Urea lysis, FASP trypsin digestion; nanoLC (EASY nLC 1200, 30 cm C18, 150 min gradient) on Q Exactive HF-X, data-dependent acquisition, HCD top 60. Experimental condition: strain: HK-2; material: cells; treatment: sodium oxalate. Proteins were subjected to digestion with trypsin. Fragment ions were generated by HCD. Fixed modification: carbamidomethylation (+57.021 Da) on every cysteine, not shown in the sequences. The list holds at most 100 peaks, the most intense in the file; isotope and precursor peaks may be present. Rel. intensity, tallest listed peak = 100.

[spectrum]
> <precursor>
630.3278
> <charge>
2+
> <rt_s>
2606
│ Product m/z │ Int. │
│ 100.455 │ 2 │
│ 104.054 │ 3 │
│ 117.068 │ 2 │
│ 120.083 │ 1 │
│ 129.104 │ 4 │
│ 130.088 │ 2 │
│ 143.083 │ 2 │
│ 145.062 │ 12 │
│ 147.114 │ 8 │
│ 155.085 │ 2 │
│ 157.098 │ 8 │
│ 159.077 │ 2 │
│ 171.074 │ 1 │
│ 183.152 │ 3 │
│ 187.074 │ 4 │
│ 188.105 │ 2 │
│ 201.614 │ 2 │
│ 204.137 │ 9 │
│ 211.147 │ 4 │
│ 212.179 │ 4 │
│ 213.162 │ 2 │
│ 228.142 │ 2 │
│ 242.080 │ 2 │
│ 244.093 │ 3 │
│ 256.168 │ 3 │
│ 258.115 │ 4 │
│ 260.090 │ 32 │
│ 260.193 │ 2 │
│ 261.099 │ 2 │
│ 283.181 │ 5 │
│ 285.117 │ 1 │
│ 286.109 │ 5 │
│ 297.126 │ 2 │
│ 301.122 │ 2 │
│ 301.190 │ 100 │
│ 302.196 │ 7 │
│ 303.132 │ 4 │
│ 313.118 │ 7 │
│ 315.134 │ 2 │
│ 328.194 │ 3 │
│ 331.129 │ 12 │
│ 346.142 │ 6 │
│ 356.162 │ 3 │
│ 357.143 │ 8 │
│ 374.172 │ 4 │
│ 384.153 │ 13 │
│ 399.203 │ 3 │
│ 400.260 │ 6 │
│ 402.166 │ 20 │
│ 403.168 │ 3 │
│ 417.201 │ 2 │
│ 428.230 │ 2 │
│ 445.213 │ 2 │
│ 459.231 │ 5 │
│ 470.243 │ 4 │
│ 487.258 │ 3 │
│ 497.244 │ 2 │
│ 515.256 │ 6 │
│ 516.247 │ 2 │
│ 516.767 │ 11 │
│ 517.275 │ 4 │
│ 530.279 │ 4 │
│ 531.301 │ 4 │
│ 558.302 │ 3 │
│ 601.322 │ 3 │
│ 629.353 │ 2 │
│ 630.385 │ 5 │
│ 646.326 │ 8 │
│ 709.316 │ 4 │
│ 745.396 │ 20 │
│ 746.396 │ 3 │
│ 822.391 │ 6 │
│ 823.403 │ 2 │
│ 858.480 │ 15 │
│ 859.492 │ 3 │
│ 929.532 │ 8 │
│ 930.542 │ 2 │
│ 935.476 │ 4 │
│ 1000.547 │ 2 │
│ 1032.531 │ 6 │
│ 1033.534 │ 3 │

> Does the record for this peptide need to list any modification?
No, none to report.

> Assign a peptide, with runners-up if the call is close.
SGDAAIVDMVPGK
Match probability: 0.99

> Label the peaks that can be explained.
104.054 is imm. M; 117.068 is a(2); 129.104 is y(1)-H2O; 130.088 is y(1)-NH3; 143.083 is int(AA); 145.062 is b(2); 147.114 is y(1); 155.085 is int(PG); 159.077 is int(DA-CO); 187.074 is int(DA); 204.137 is y(2); 213.162 is int(IV); 242.080 is b(3)-H2O; 244.093 is int(GDA); 256.168 is int(AAI); 260.090 is b(3); 283.181 is y(3)-H2O; 301.190 is y(3); 302.196 is y(3) isotope; 303.132 is a(4); 313.118 is b(4)-H2O; 315.134 is int(GDAA); 331.129 is b(4); 374.172 is a(5); 384.153 is b(5)-H2O; 400.260 is y(4); 402.166 is b(5); 403.168 is b(5) isotope; 445.213 is int(VDMV); 459.231 is int(IVDM); 487.258 is a(6); 497.244 is b(6)-H2O; 515.256 is b(6); 531.301 is y(5); 558.302 is y(11)(2+); 646.326 is y(6); 745.396 is y(7); 746.396 is y(7) isotope; 858.480 is y(8)

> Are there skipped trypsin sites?
No missed cleavages.

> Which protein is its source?
Elongation factor 1-alpha 1 (EEF1A1, P68104), residues 396 to 408; it is shared, with other genes numbering 1.